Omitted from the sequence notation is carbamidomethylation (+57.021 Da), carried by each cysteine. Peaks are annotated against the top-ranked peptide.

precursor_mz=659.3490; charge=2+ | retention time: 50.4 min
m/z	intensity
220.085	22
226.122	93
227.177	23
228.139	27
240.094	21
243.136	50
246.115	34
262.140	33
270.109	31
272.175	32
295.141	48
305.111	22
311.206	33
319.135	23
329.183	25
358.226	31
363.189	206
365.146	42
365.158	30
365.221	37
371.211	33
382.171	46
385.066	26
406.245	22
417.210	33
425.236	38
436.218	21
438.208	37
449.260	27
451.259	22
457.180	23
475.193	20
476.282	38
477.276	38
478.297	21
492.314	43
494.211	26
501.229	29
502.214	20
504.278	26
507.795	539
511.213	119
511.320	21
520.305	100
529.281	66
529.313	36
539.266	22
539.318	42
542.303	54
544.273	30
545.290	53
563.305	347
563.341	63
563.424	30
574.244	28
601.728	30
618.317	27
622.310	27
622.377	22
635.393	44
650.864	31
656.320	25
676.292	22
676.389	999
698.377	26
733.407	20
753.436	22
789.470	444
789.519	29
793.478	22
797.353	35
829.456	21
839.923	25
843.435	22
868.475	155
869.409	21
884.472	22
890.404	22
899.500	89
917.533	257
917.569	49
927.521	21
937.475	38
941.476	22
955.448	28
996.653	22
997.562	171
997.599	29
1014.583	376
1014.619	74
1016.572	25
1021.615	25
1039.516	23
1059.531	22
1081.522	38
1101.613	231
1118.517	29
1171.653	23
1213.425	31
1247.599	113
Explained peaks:
- y2, 262.140
- y3, 363.189
- y5, 563.305
- y6, 676.389
- y7, 789.470
- y8, 917.533
- y9, 1014.583
- y9^2+, 507.795
- y10, 1101.613
- y5-H2O, 545.290
- y9-NH3, 997.562
- y10-H2O^2+, 542.303
- b5-H2O, 511.213
- b10-NH3, 1039.516
- LL internal, 227.177
- PQLLS internal, 539.318
Rank 1: ESSPQLLSITDK (0.99)
Chemical formula: C56H96N14O22
Calculated monoisotopic mass: 1316.6824 Da
Error: +0.8 ppm
Share of listed intensity explained: 57%
Bonds covered: 8 of 11
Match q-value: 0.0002
Order not shown by the fragments: E1-S2, S8-I9, D11-K12

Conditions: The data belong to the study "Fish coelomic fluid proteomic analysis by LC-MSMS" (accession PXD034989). The digestion used trypsin. Instrument used: timsTOF Pro.